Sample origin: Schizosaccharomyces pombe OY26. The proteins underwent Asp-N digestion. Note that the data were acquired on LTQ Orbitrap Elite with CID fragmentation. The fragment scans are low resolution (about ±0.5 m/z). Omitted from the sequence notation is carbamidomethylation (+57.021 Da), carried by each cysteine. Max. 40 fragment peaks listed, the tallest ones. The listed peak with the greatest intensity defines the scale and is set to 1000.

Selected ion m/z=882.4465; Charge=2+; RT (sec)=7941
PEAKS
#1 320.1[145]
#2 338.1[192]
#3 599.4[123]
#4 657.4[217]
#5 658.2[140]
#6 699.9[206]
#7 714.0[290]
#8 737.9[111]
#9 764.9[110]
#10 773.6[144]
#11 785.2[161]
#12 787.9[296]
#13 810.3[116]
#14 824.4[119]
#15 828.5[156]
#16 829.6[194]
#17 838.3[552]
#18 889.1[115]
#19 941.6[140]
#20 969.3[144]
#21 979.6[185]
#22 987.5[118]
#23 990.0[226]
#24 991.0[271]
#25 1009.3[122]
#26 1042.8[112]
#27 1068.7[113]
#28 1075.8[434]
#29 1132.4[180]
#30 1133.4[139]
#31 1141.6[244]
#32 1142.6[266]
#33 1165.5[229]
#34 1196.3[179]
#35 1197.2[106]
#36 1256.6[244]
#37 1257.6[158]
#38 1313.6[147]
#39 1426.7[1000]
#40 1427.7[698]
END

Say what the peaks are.
y3 338.1
y9 979.6
y10 1165.5
b6 785.2
b9 1141.6
b10 1256.6
b11 1313.6
b11^2+ 657.4
b12 1426.7
b12^2+ 714.0
b14^2+ 838.3
y3-18 320.1
b10 13C 1257.6
b12 13C 1427.7

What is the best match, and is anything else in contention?
DELQIWKEVDGIFTA, probability 99%

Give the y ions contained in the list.
y3, y9 and y10.

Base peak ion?
That peak, m/z 1426.7, is b12: the first 12 residues (DELQIWKEVDGI), charge 1+.